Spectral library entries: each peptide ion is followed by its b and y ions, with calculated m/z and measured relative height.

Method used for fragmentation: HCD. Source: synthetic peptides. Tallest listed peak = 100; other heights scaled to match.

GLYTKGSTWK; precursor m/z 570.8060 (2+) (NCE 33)
578.293 (100)(y5)  807.436 (94)(y7)  485.753 (72)(y8^2+)  706.388 (67)(y6)
147.113 (62)(y1)  970.499 (57)(y8)  333.192 (35)(y2)  171.113 (30)(b2)
808.420 (30)(b8)  334.176 (25)(b3)  404.222 (21)(y7^2+)  434.240 (18)(y3)
435.224 (16)(b4)  542.295 (16)(y9^2+)  521.272 (14)(y4)  353.698 (12)(y6^2+)
994.499 (3)(b9)  563.319 (2)(b5)

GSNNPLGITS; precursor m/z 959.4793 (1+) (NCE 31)
587.340 (100)(y6)  640.305 (59)(b7)  753.389 (57)(b8)  583.283 (48)(b6)
373.147 (41)(b4)  470.199 (26)(b5)  854.437 (12)(b9)

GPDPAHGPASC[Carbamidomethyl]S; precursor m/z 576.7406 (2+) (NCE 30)
270.108 (100)(b3)  266.081 (96)(y2)  883.373 (94)(y9)  887.401 (94)(b10)
800.369 (83)(b9)  575.257 (42)(b6)  444.204 (37)(b10^2+)  524.219 (33)(b11^2+)
155.081 (32)(b2)  578.224 (30)(y6)  998.400 (30)(y10)  353.113 (26)(y3)
400.688 (24)(b9^2+)  632.279 (23)(b7)  715.283 (23)(y7)  442.190 (17)(y9^2+)
521.202 (15)(y5)  106.050 (14)(y1)  1047.431 (10)(b11)  438.198 (9)(b5)
786.320 (9)(y8)  548.230 (7)(y11^2+)  729.331 (6)(b8)  367.161 (4)(b4)
365.169 (2)(b8^2+)

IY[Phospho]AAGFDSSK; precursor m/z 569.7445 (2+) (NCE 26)
782.368 (100)(y8)  357.121 (96)(b2)  1025.398 (49)(y9)  640.294 (40)(y6)
428.158 (38)(b3)  711.331 (33)(y7)  321.177 (22)(y3)  499.195 (22)(b4)
436.204 (11)(y4)  147.113 (8)(y1)  583.272 (8)(y5)  234.145 (7)(y2)
556.217 (5)(b5)  818.312 (5)(b7)  703.285 (3)(b6)  905.344 (1)(b8)

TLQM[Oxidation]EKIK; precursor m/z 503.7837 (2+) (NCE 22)
792.428 (100)(y6)  396.718 (78)(y6^2+)  860.455 (57)(b7)  215.139 (54)(b2)
147.113 (44)(y1)  453.260 (29)(y7^2+)  664.370 (28)(y5)  260.197 (24)(y2)
619.276 (20)(b5)  747.371 (20)(b6)  388.292 (17)(y3)  343.198 (12)(b3)
517.334 (11)(y4)

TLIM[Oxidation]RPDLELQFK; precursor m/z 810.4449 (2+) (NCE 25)
294.181 (100)(y2)  1326.709 (100)(b11)  663.858 (50)(b11^2+)  777.451 (50)(y6)
1085.566 (50)(b9)

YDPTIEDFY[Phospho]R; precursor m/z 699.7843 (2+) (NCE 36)
922.371 (100)(y6)  175.119 (81)(y1)  1023.418 (75)(y7)  809.287 (66)(y5)
565.217 (56)(y3)  680.244 (51)(y4)  279.098 (18)(b2)  1120.471 (16)(y8)
560.739 (12)(y8^2+)

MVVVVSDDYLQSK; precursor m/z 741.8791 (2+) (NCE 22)
955.437 (100)(y8)  1054.505 (91)(y9)  330.185 (82)(b3)  429.253 (73)(b4)
231.116 (72)(b2)  1153.573 (56)(y10)  528.321 (35)(b5)  1252.642 (35)(y11)
626.825 (24)(y11^2+)  868.405 (22)(y7)  234.145 (16)(y2)  362.203 (12)(y3)
615.353 (8)(b6)  475.287 (6)(y4)  753.378 (6)(y6)  527.756 (5)(y9^2+)
638.351 (5)(y5)  1008.471 (4)(b9)  1121.555 (4)(b10)  1249.613 (4)(b11)
147.113 (3)(y1)  577.290 (3)(y10^2+)  676.359 (2)(y12^2+)  730.380 (2)(b7)
845.407 (2)(b8)  1351.710 (2)(y12)  1336.645 (1)(b12)

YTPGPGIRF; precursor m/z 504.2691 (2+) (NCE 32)
743.420 (100)(y7)  372.214 (79)(y7^2+)  646.367 (66)(y6)  589.346 (42)(y5)
295.176 (37)(y5^2+)  166.086 (18)(y1)  265.118 (13)(b2)  492.293 (7)(y4)
323.687 (4)(y6^2+)  422.737 (3)(y8^2+)  322.187 (2)(y2)  435.271 (2)(y3)
844.468 (2)(y8)